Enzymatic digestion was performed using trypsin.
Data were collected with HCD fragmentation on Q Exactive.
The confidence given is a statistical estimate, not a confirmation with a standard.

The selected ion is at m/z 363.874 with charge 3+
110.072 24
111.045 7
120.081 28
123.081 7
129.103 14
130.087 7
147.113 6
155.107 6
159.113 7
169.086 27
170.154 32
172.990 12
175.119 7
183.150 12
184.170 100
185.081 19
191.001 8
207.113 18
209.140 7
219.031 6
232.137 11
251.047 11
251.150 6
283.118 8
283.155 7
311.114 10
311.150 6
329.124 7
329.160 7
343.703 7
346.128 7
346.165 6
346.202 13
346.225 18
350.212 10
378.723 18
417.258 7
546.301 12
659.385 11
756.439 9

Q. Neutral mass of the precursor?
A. Multiplying (m/z − 1.00728) by 3 gives a neutral mass of 1088.600 Da.

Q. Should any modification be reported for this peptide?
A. Yep: a diglycine remnant of ubiquitin on K7.

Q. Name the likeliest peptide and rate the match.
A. VSFPLEK[+114.0429]R (confident)

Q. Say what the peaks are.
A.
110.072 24 ?
111.045 7 ?
120.081 28 F immonium
123.081 7 ?
129.103 14 ?
130.087 7 ?
147.113 6 ?
155.107 6 ?
159.113 7 a2
169.086 27 ?
170.154 32 ?
172.990 12 ?
175.119 7 y1
183.150 12 ?
184.170 100 ?
185.081 19 ?
191.001 8 ?
207.113 18 ?
209.140 7 ?
219.031 6 ?
232.137 11 ?
251.047 11 ?
251.150 6 ?
283.118 8 ?
283.155 7 ?
311.114 10 ?
311.150 6 ?
329.124 7 ?
329.160 7 ?
343.703 7 ?
346.128 7 ?
346.165 6 ?
346.202 13 ?
346.225 18 ?
350.212 10 ?
378.723 18 y5(2+)
417.258 7 y2
546.301 12 y3
659.385 11 y4
756.439 9 y5

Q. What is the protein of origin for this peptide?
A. Bridge-like lipid transfer protein family member 3A (BLTP3A, Q6BDS2), residues 590 to 597.